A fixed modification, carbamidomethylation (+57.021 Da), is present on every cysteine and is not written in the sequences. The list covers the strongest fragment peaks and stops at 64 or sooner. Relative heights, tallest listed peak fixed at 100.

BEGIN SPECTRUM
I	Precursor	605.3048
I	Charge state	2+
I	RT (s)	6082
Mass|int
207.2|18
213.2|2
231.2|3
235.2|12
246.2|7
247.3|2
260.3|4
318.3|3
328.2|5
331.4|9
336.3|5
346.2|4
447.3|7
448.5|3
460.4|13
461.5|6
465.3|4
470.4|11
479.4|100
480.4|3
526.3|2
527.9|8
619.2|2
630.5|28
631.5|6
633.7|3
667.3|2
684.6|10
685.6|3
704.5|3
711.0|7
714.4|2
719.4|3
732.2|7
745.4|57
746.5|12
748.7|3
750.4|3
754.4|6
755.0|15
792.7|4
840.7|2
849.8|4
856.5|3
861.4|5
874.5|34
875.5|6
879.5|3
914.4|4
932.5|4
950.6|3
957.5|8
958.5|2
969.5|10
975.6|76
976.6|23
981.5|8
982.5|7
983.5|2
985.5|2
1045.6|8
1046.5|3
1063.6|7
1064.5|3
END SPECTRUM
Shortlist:
  SFTEDGLEALK (confidence 99%)
Modifications: none | Formula: C53H84N12O20 | Share of listed intensity explained: 73% | Bonds covered: 8 of 10 | From protein: Transcriptional regulator (B9G79_04790, A0A1Z3N623) | Neutral mass: 1208.595 Da
Fragment matches: 207.2 is a2+; 235.2 is b2+; 260.3 is y2+; 318.3 is b3-H2O+; 331.4 is y3+; 336.3 is b3+; 447.3 is b4-H2O+; 460.4 is y4+; 465.3 is b4+; 479.4 is y9-H2O++; 630.5 is y6+; 631.5 is y6+ 13C; 745.4 is y7+; 746.5 is y7+ 13C; 750.4 is b7+; 856.5 is y8-H2O+; 861.4 is b8-H2O+; 874.5 is y8+; 875.5 is y8+ 13C; 879.5 is b8+; 932.5 is b9-H2O+; 950.6 is b9+; 957.5 is y9-H2O+; 975.6 is y9+; 976.6 is y9+ 13C; 1045.6 is b10-H2O+; 1046.5 is b10-H2O+ 13C; 1063.6 is b10+; 1064.5 is b10+ 13C

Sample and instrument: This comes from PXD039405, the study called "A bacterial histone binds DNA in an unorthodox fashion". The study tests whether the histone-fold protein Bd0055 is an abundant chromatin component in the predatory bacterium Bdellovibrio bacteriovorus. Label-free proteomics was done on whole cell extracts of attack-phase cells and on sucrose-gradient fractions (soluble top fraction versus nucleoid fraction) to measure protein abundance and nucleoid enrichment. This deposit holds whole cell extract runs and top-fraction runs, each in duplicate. Recorded for this sample: organism: Bdellovibrio bacteriovorus; material: cells; extract: sucrose gradient top fraction (soluble cytosolic proteins); method: LTQ Orbitrap Velos, CID, 120 min stepped gradient. The protease used was trypsin. Fragmented by CID. Expect fragment mass errors of up to 0.5 m/z.